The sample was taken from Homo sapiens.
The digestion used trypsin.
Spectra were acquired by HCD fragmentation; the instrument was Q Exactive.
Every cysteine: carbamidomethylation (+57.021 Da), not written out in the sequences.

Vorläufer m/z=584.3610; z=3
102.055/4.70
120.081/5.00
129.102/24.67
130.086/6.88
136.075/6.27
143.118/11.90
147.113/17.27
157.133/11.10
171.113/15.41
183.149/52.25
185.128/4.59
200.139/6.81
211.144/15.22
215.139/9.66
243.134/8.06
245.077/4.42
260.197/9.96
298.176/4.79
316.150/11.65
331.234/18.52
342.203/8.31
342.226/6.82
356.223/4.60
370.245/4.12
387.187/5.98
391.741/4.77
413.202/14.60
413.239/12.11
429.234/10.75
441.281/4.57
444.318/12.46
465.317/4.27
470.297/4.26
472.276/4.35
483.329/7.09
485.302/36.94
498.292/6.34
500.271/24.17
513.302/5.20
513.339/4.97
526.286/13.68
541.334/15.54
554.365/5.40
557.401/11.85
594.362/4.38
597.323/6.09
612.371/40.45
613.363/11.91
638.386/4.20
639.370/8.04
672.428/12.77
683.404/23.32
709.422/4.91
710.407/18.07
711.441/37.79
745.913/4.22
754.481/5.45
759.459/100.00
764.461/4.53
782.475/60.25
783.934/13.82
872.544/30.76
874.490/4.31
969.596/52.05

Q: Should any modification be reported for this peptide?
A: Negative.

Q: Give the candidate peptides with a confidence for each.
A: VAAKLEVAPISDIIAIK (high)

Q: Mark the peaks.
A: Imm-E at 102.055, y1-H2O at 129.102, y1-NH3 at 130.086, a2 at 143.118, y1 at 147.113, internal IA-CO at 157.133, b2 at 171.113, internal PI-CO at 183.149, internal IA at 185.128, internal AK at 200.139, internal PI at 211.144, internal LE-CO at 215.139, internal LE at 243.134, y2 at 260.197, b6-NH3^2 at 298.176, internal ISD at 316.150, y3 at 331.234, internal LEV at 342.203, b7^2 at 356.223, b4 at 370.245, b8^2 at 391.741, internal PISD at 413.202, internal LEVA at 413.239, internal ISDI at 429.234, y4 at 444.318, b5-H2O at 465.317, internal KLEV at 470.297, b5 at 483.329, y9^2 at 485.302, internal PISDI at 526.286, y5 at 557.401, b6-H2O at 594.362, b6 at 612.371, internal PISDII at 639.370, y6 at 672.428, b7 at 711.441, a8 at 754.481, y7 at 759.459, b8-H2O at 764.461, b8 at 782.475, y8 at 872.544, y9 at 969.596